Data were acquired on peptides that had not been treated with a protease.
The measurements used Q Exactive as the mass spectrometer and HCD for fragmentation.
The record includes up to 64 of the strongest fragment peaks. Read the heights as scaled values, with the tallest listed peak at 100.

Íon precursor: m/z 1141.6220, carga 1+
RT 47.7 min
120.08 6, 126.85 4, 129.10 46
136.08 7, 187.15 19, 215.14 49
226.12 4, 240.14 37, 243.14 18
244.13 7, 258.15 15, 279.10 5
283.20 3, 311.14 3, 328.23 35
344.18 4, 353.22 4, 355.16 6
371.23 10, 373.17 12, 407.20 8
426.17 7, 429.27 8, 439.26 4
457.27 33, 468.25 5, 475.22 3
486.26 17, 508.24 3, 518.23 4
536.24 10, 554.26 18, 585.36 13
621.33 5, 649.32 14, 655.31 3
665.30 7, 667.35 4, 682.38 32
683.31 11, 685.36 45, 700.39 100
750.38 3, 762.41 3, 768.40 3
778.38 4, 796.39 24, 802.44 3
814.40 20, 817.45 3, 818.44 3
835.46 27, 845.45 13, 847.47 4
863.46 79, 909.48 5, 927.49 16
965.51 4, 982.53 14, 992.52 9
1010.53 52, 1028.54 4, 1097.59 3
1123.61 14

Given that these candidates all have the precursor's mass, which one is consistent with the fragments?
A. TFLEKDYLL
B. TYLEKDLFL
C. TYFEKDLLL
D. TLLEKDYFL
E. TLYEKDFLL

D, that is, TLLEKDYFL.

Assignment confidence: secure, 99%
Annotation:
120.08,immonium F
136.08,immonium Y
187.15,a2
215.14,b2
240.14,internal EK-H2O
243.14,internal LE
244.13,internal KD
258.15,internal EK
279.10,internal DY
311.14,internal YF
328.23,b3
353.22,internal LEK-H2O
355.16,internal EKD-H2O
371.23,internal LEK
373.17,internal EKD
407.20,internal KDY
426.17,internal DYF
429.27,a4
439.26,b4-H2O
457.27,b4
486.26,internal LEKD
536.24,internal EKDY
554.26,internal KDYF
585.36,b5
667.35,y5-H2O
682.38,b6-H2O
685.36,y5
700.39,b6
796.39,y6-H2O
814.40,y6
835.46,a7
845.45,b7-H2O
863.46,b7
909.48,y7-H2O
927.49,y7
982.53,a8
992.52,b8-H2O
1010.53,b8
1123.61,parent-H2O